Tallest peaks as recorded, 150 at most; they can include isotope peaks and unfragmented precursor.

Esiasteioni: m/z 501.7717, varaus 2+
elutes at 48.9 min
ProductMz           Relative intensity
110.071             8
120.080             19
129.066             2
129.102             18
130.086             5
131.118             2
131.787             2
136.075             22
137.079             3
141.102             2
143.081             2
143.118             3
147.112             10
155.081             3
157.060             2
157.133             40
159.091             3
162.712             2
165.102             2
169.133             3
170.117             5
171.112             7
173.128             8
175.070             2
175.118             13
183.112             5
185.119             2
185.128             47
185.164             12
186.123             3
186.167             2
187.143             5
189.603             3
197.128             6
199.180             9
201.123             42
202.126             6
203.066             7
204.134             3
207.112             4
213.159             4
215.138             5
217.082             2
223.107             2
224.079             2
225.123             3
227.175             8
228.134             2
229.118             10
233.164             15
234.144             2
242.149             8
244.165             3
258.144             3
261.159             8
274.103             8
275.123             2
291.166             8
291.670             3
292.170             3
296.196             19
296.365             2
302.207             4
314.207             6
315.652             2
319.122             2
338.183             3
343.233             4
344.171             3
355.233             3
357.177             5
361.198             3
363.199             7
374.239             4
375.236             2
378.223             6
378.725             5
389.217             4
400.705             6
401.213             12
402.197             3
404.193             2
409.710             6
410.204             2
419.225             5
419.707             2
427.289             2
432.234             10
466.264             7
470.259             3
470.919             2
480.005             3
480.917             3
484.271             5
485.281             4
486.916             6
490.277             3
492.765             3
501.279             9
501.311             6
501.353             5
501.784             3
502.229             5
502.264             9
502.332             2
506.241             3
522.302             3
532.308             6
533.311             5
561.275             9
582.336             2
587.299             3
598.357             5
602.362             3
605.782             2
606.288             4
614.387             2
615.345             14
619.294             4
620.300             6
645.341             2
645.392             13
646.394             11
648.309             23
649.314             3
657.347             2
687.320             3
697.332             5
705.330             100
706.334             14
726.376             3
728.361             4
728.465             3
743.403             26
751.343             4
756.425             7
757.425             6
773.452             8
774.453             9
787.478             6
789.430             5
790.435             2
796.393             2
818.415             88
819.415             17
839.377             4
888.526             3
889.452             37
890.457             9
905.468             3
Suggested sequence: LALGSEAWR
Probability: 0.99
Modified residues: none
Monoisotopic mass: 1001.5294 Da
Backbone bonds with an ion: 8 of 8
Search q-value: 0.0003
Protein match: E3 ubiquitin-protein ligase RNF26 (RNF26, Q9BY78)
Protein's organism: Homo sapiens
Peaks accounted for:
int(LG-28) 143.118
a2 157.133
immonium W 159.091
int(LG) 171.112
y1 175.118
b2 185.128
int(SE) 217.082
int(ALG) 242.149
int(LGS) 258.144
int(GSE) 274.103
y5-18(2+) 315.652
y2-17 344.171
b4 355.233
y2 361.198
y7-18(2+) 400.705
y7(2+) 409.710
y3 432.234
p-18(2+) 492.765
y4 561.275
y5 648.309
y5+i 649.314
y6-18 687.320
y6 705.330
y6+i 706.334
y7 818.415
y7+i 819.415
y8 889.452
y8+i 890.457

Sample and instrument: Sample from Homo sapiens. Conditions of this sample: strain: U2OS; material: cells; genotype: overexpression of TMEM55B-GFP; extract: GFP immunoprecipitation, gel bands. The proteins underwent trypsin digestion. Instrument: Orbitrap Fusion Lumos; fragmentation: HCD.